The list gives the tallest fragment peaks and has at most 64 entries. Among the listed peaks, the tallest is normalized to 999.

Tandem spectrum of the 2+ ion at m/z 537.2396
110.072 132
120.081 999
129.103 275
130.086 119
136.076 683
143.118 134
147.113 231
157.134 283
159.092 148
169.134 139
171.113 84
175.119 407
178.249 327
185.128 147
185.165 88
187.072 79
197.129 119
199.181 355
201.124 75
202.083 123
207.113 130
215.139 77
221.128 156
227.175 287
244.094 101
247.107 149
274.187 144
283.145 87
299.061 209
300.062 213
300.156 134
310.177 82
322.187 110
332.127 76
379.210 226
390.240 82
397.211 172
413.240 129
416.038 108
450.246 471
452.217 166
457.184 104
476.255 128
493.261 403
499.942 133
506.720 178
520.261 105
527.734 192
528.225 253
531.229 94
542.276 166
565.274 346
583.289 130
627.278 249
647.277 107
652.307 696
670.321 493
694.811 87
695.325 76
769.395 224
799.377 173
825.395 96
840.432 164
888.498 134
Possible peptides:
  (pyro)-QYFSDAGFR (almost certain)
Modifications: cyclisation to pyroglutamate on the N-terminus
Precursor mass error: +3.0 ppm
Explained intensity: 34%
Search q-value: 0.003
Source protein: Uncharacterized protein (Moth_0359, Q2RLJ6)
Organism: Moorella thermoacetica
Measured neutral mass: 1072.465 Da
Annotation: {"Imm-F": 120.08, "Imm-Y": 136.08, "y(1)": 175.12, "DAG internal": 244.09, "a(2)": 247.11, "y(2)": 322.19, "y(3)": 379.21, "y(4)": 450.25, "y(5)": 565.27, "y(6)": 652.31, "y(7)": 799.38}

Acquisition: The sample under study is from Moorella thermoacetica ATCC 39073. The sample: strain: ATCC 39073. Protease: trypsin. Instrument and fragmentation method: Orbitrap Fusion Lumos, HCD.